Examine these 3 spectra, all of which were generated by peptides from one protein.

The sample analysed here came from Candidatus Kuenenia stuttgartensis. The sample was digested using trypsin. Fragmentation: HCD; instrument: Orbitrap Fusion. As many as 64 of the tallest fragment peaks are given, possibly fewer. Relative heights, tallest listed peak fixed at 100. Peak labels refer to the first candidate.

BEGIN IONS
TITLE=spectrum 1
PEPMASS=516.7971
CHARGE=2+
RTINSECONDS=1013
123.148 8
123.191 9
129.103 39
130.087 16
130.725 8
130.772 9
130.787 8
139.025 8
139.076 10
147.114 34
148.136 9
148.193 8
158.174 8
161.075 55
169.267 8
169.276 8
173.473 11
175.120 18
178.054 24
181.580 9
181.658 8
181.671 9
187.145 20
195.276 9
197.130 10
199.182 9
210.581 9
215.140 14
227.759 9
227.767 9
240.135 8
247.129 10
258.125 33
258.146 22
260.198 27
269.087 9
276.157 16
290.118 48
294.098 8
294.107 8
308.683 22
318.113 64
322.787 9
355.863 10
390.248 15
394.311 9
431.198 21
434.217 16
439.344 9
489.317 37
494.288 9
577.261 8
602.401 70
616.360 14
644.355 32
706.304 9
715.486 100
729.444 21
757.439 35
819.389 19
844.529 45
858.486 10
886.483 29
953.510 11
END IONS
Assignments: 161.075 a1; 175.120 y1; 290.118 a2; 318.113 b2; 390.248 y3; 431.198 b3; 489.317 y4; 602.401 y5; 715.486 y6; 844.529 y7; 858.486 b7
Call: [Carbamidomethyl]-MEIIVSKR (85%)

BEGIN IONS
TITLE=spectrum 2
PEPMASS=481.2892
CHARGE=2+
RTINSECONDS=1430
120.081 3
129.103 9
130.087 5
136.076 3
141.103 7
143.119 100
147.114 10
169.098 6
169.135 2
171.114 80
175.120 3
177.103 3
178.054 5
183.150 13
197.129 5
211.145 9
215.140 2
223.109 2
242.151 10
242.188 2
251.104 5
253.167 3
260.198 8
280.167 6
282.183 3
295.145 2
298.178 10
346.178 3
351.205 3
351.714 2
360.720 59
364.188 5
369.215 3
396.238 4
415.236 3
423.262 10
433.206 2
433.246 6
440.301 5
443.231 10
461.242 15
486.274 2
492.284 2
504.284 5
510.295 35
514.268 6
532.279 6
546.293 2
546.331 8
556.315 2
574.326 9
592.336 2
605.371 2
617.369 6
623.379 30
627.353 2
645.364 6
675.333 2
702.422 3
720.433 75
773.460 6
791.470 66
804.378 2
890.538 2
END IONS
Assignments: 129.103 y1-H2O; 130.087 y1-NH3; 136.076 Imm-Y; 141.103 int AP-CO; 143.119 a2; 147.114 y1; 169.098 int AP; 171.114 b2; 183.150 int PL-CO; 211.145 int PL; 223.109 int SY-CO; 242.151 b3; 242.188 y2-H2O; 251.104 int SY; 260.198 y2; 280.167 int PLS-H2O; 282.183 int APL; 298.178 int PLS; 346.178 int LSY-H2O; 351.714 y6-H2O++; 360.720 y6++; 364.188 int LSY; 369.215 int APLS; 396.238 y7++; 423.262 y3; 461.242 int PLSY; 492.284 y4-H2O; 510.295 y4; 574.326 int PLSYL; 605.371 y5-H2O; 623.379 y5; 702.422 y6-H2O; 720.433 y6; 773.460 y7-H2O; 791.470 y7; 890.538 y8
Call: AVAPLSYLK (99%)

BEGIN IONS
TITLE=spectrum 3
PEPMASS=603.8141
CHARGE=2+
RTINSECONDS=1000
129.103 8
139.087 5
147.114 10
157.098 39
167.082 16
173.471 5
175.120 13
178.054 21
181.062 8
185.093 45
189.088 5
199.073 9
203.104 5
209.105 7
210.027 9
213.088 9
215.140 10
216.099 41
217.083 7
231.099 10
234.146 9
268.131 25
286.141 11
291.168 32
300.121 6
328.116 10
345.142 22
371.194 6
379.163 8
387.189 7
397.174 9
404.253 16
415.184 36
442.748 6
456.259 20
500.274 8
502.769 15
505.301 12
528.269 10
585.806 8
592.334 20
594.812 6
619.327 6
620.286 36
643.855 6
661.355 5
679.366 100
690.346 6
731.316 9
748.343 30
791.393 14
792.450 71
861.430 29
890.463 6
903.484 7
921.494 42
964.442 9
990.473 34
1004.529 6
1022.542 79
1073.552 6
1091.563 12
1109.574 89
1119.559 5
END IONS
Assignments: 129.103 y1-H2O; 147.114 y1; 157.098 a2; 167.082 b2-H2O; 185.093 b2; 189.088 int ST; 203.104 int TE-CO; 213.088 int TE-H2O; 215.140 int TI; 231.099 int TE; 234.146 y2; 268.131 b3-H2O; 286.141 b3; 291.168 y3; 387.189 a4; 397.174 b4-H2O; 404.253 y4; 415.184 b4; 500.274 a5; 502.769 y10-H2O++; 505.301 y5; 528.269 b5; 592.334 y6; 594.812 parent-H2O++; 661.355 y7-H2O; 679.366 y7; 792.450 y8; 903.484 y9-H2O; 921.494 y9; 1004.529 y10-H2O; 1022.542 y10; 1091.563 y11-H2O; 1109.574 y11
Call: PSTEISSTIGSK (99%)

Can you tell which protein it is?
LL-diaminopimelate aminotransferase (dapC, Q1Q3U7, Kuenenia stuttgartiensis).

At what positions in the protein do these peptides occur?
MEIIVSKR (1-8), PSTEISSTIGSK (93-104), AVAPLSYLK (182-190).

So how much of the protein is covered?
29 of 395 amino acid residues (7%).